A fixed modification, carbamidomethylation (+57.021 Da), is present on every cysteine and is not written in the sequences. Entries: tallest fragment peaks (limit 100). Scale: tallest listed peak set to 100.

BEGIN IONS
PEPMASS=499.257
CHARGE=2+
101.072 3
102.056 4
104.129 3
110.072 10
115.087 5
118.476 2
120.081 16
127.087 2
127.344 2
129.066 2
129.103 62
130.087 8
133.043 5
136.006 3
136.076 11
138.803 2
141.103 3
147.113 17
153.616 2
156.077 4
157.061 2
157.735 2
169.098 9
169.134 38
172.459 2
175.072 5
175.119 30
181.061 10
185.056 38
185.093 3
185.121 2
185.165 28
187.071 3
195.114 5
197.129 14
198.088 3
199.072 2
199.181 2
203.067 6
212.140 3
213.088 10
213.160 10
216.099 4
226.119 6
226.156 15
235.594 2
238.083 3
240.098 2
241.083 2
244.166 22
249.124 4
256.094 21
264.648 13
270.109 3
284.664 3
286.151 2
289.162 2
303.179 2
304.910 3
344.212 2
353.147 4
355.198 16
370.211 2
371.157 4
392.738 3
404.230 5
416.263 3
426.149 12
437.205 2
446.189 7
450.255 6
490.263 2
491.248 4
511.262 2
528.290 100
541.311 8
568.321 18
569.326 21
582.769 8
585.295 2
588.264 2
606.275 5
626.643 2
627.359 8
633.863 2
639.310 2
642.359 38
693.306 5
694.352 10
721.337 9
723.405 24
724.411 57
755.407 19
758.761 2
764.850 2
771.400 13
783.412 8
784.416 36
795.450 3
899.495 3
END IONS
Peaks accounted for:
- 175.12: y1
- 303.18: y2
- 528.29: y4
- 264.65: y4++
- 627.36: y5
- 724.41: y6
- 795.45: y7
- 203.07: b2
- 371.16: b4
- 286.15: y2-NH3
- 511.26: y4-NH3
- 185.06: b2-H2O
- 256.09: b3-H2O
- 353.15: b4-H2O
- 175.07: a2
- 355.20: internal SAPV
- 101.07: imm. Q
Putative IDs:
1) DSAPVPQQR | 0.99
Molecular formula: C41H68N14O15; Calculated monoisotopic mass: 996.4989 Da; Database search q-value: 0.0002; Organism: Mus musculus; Observed mass: 996.499 Da

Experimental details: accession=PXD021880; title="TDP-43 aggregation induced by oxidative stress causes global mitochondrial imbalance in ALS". The material is from Mus musculus. Proteolysis: trypsin. These spectra were measured on Q Exactive HF. Note that fragments of known charge are reported as if singly charged.